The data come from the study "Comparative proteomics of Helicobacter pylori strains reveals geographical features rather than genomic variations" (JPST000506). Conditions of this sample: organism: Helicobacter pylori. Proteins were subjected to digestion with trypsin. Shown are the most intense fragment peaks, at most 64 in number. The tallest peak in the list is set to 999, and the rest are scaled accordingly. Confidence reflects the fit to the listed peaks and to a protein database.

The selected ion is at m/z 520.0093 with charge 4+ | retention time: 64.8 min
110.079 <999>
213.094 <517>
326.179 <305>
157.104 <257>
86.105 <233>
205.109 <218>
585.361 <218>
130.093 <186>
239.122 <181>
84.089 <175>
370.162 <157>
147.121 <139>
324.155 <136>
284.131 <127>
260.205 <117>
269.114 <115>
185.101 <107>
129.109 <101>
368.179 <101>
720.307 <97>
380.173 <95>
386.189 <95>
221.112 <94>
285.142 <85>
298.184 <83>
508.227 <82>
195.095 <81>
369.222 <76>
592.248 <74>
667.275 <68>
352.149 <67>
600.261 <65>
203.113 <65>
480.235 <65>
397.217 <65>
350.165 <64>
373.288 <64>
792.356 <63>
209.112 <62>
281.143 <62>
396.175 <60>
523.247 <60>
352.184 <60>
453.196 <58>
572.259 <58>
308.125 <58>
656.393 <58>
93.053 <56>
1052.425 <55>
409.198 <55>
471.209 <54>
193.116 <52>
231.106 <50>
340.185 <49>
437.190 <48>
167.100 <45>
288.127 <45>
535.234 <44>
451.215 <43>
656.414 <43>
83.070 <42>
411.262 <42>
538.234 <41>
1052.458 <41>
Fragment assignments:
b(3)-18: 352.149
y(3): 373.288
b(4)-18: 453.196
b(4): 471.209
y(5): 585.361
b(5)-18: 600.261
y(6): 656.393
Hits:
1. TMHTFHTEGAGGGHAPDIIK [possible, 60%]
2. something else [possible, 40%]